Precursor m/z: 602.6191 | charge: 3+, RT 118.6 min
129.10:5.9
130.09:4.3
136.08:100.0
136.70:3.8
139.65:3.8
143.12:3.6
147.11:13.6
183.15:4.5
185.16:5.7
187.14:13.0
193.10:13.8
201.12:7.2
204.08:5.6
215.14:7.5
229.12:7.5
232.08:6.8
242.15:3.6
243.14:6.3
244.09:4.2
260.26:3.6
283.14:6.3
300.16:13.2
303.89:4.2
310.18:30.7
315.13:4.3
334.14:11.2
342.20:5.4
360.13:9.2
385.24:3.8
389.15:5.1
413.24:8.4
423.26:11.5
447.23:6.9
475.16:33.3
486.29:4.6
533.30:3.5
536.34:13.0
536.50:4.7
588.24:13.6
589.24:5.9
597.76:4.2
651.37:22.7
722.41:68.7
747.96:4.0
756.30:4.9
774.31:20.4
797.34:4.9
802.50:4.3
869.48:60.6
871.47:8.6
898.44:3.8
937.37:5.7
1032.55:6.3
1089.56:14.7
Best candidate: C[Carbamidomethyl]AQDLEGYFADLLYK
Probability correct: 0.99
Modified residues: carbamidomethylation on C1; Molecular formula: C82H120N18O26S; Calculated mass: 1804.8342 Da; Backbone bonds with an ion: 13 of 14; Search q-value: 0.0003; Protein: Annexin A13 (Anxa13, Q99JG3); Residues the ladder does not order: C1-A2
Identified fragments:
- y1-H2O, 129.10
- y1-NH3, 130.09
- imm(Y), 136.08
- y1, 147.11
- int. DL-CO, 201.12
- a2, 204.08
- int. LE-CO, 215.14
- int. DL, 229.12
- b2, 232.08
- int. LE, 243.14
- int. QD, 244.09
- int. LEG, 300.16
- y2, 310.18
- int. AQD, 315.13
- int. FAD, 334.14
- int. DLL, 342.20
- b3, 360.13
- int. ADLL, 413.24
- y3, 423.26
- b4, 475.16
- y4, 536.34
- b5, 588.24
- y5, 651.37
- y6, 722.41
- b7-H2O, 756.30
- b7, 774.31
- y7, 869.48
- b8, 937.37
- y8, 1032.55
- y9, 1089.56

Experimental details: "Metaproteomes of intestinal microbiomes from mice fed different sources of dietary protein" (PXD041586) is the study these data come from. Proteins were digested with trypsin. These are HCD spectra acquired on Q Exactive HF.